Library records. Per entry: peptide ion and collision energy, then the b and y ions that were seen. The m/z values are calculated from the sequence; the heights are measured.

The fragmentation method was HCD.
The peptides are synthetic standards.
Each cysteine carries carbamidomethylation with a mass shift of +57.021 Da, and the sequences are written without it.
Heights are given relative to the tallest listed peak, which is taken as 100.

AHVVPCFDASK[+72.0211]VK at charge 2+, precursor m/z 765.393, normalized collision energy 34
mz=604.366; y=10; id=y5
mz=533.329; y=9; id=y4
mz=446.297; y=7; id=y3
mz=407.240; y=18; id=b4
mz=308.172; y=100; id=b3
mz=246.181; y=11; id=y2
mz=209.103; y=88; id=b2
mz=147.113; y=43; id=y1

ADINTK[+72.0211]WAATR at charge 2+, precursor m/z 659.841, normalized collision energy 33
mz=1132.611; y=8; id=y9
mz=1019.527; y=86; id=y8
mz=972.479; y=2; id=b8
mz=905.484; y=74; id=y7
mz=901.441; y=2; id=b7
mz=804.436; y=62; id=y6
mz=715.362; y=2; id=b6
mz=604.320; y=100; id=y5
mz=566.809; y=1; id=y9++
mz=515.246; y=7; id=b5
mz=453.246; y=3; id=y7++
mz=418.241; y=47; id=y4
mz=414.198; y=2; id=b4
mz=402.722; y=2; id=y6++
mz=347.204; y=28; id=y3
mz=300.155; y=9; id=b3
mz=276.167; y=14; id=y2
mz=187.071; y=11; id=b2
mz=175.119; y=18; id=y1

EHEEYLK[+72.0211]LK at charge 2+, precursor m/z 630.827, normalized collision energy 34
mz=994.546; y=57; id=y7
mz=865.503; y=26; id=y6
mz=801.341; y=9; id=b6
mz=736.460; y=19; id=y5
mz=688.257; y=11; id=b5
mz=573.397; y=13; id=y4
mz=566.306; y=33; id=y8++
mz=460.313; y=22; id=y3
mz=396.151; y=23; id=b3
mz=267.109; y=59; id=b2
mz=260.197; y=49; id=y2
mz=147.113; y=100; id=y1

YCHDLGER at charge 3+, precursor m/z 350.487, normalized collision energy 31
mz=886.384; y=1; id=y7
mz=746.293; y=1; id=b6
mz=726.353; y=4; id=y6
mz=589.294; y=58; id=y5
mz=576.187; y=26; id=b4
mz=474.267; y=38; id=y4
mz=461.160; y=10; id=b3
mz=443.695; y=81; id=y7++
mz=363.680; y=47; id=y6++
mz=361.183; y=100; id=y3
mz=324.101; y=4; id=b2
mz=304.162; y=14; id=y2
mz=288.597; y=28; id=b4++
mz=237.637; y=2; id=y4++
mz=231.084; y=9; id=b3++
mz=181.095; y=11; id=y3++
mz=175.119; y=48; id=y1
mz=152.584; y=1; id=y2++

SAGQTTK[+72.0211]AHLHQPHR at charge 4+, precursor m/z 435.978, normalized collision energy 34
mz=995.528; y=19; id=y8
mz=924.491; y=24; id=y7
mz=787.432; y=48; id=y6
mz=699.373; y=36; id=y11++
mz=674.348; y=62; id=y5
mz=648.850; y=31; id=y10++
mz=598.326; y=48; id=y9++
mz=537.289; y=32; id=y4
mz=498.268; y=28; id=y8++
mz=462.749; y=23; id=y7++
mz=409.231; y=100; id=y3
mz=394.220; y=8; id=y6++
mz=337.678; y=6; id=y5++
mz=312.178; y=13; id=y2
mz=205.119; y=9; id=y3++
mz=175.119; y=80; id=y1
mz=159.076; y=50; id=b2

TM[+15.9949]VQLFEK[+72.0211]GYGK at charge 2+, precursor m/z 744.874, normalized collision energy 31
mz=1240.657; y=40; id=y10
mz=1141.589; y=4; id=y9
mz=1013.530; y=46; id=y8
mz=900.446; y=40; id=y7
mz=753.378; y=10; id=y6
mz=736.370; y=19; id=b6
mz=624.335; y=20; id=y5
mz=589.301; y=15; id=b5
mz=476.217; y=27; id=b4
mz=450.727; y=8; id=y7++
mz=424.219; y=74; id=y4
mz=377.193; y=6; id=y6++
mz=367.198; y=15; id=y3
mz=348.159; y=39; id=b3
mz=249.090; y=100; id=b2
mz=204.134; y=15; id=y2
mz=147.113; y=39; id=y1